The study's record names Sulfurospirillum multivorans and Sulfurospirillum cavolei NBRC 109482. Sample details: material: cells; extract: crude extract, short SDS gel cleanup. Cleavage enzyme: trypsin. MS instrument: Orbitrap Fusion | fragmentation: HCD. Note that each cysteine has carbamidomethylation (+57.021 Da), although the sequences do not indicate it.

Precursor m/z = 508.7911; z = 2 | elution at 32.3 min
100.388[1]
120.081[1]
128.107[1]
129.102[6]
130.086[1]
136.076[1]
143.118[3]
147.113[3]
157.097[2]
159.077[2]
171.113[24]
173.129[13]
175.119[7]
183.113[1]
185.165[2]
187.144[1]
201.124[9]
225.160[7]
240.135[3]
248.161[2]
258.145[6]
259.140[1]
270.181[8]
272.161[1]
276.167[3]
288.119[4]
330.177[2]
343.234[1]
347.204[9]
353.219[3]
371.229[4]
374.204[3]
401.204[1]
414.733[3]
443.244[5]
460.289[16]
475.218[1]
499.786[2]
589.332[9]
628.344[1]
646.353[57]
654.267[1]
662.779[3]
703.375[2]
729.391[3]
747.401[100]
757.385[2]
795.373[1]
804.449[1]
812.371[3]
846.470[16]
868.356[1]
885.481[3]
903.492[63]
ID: IGVTGEIATR
Estimated confidence: 99%
Lower-ranked matches: none
Theoretical neutral mass: 1015.5662 Da
Intensity explained: 91%
Bond coverage: 9 of 9
Order not fixed by the main ion series: none
Explained peaks: 129.102 int. GV-CO, 143.118 a2+, 157.097 int. GV, 159.077 int. TG, 171.113 b2+, 173.129 int. VT-CO, 175.119 y1+, 183.113 int. VT-H2O, 201.124 int. VT, 240.135 int. GVT-H2O, 258.145 int. GVT, 259.140 y2-NH3+, 270.181 b3+, 276.167 y2+, 288.119 int. TGE, 330.177 y3-NH3+, 343.234 a4+, 347.204 y3+, 353.219 b4-H2O+, 371.229 b4+, 374.204 y7++, 401.204 int. TGEI, 414.733 y8-H2O++, 443.244 y9-H2O++, 460.289 y4+, 499.786 precursor-H2O++, 589.332 y5+, 628.344 y6-H2O+, 646.353 y6+, 729.391 y7-H2O+, 747.401 y7+, 846.470 y8+, 885.481 y9-H2O+, 903.492 y9+